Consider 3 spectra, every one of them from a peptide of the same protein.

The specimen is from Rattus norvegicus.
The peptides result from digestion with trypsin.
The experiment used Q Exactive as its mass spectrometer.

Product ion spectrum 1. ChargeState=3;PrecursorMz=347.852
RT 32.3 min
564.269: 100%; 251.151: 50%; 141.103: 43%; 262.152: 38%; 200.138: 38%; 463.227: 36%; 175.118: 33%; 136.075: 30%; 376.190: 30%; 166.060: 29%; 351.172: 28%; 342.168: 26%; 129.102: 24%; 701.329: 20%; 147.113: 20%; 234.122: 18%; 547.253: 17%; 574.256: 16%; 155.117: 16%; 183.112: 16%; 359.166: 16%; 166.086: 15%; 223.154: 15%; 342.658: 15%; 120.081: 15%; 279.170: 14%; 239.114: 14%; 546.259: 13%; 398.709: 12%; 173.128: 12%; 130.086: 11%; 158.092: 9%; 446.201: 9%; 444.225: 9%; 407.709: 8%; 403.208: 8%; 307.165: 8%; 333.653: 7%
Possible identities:
* NLIHTSNSR [99%]
Interpreted peaks: 158.092 y1-NH3+, 175.118 y1+, 200.138 a2+, 223.154 internal-IH-CO, 239.114 internal-HT, 251.151 internal-IH, 262.152 y2+, 342.168 y6-H2O++, 342.658 y6-NH3++, 351.172 y6++, 359.166 y3-NH3+, 376.190 y3+, 398.709 y7-H2O++, 407.709 y7++, 446.201 y4-NH3+, 463.227 y4+, 546.259 y5-H2O+, 547.253 y5-NH3+, 564.269 y5+, 701.329 y6+

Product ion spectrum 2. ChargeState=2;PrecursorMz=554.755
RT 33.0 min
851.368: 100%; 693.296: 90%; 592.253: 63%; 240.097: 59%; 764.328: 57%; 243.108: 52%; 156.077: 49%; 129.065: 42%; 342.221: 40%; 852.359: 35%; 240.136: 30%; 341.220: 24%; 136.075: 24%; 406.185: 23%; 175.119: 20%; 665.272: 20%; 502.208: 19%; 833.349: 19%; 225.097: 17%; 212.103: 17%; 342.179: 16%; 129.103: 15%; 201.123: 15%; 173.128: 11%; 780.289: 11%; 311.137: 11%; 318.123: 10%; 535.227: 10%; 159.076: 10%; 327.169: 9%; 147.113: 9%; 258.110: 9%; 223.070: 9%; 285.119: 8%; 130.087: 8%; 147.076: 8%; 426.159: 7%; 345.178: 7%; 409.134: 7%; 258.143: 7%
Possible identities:
* GSLSATGEAC(cam)R [99%]
Interpreted peaks: 159.076 internal-SA, 173.128 internal-SL-CO, 175.119 y1+, 201.123 internal-SL, 240.097 internal-GEA-H2O, 240.136 b3-H2O+, 258.110 internal-GEA, 258.143 b3+, 318.123 y2-NH3+, 327.169 b4-H2O+, 345.178 b4+, 406.185 y3+, 535.227 y4+, 592.253 y5+, 693.296 y6+, 764.328 y7+, 833.349 y8-H2O+, 851.368 y8+

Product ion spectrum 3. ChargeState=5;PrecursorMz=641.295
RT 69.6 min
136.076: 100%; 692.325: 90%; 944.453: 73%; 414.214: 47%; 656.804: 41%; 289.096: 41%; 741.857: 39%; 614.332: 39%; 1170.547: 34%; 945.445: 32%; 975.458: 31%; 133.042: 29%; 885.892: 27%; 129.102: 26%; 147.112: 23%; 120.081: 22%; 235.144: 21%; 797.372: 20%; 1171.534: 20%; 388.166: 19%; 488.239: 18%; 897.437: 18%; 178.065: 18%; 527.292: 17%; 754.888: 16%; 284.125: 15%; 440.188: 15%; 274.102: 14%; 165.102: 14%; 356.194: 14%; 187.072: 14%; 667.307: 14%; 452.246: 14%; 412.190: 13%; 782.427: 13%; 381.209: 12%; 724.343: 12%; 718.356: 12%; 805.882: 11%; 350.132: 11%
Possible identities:
* LYHISPADSGEYVC(cam)QVAGSSHPEHEASFK [99%]
Interpreted peaks: 120.081 imm(F), 129.102 y1-H2O+, 133.042 imm(C(cam)), 136.076 imm(Y), 147.112 y1+, 187.072 internal-AD, 274.102 internal-ADS, 284.125 internal-PAD, 289.096 internal-C(cam)Q, 350.132 internal-GEY, 356.194 b6++, 381.209 y3+, 388.166 internal-VC(cam)Q, 414.214 b3+, 452.246 y4+, 527.292 b4+, 614.332 b5+, 656.804 y12++, 667.307 b12++, 692.325 y13++, 718.356 y6+, 741.857 y14++, 782.427 b7+, 797.372 y15-NH3++, 805.882 y15++, 885.892 y16++, 897.437 b8+, 944.453 y8+, 1170.547 b11+

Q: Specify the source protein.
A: Heparan sulfate proteoglycan 2 (Hspg2, F1LTJ5).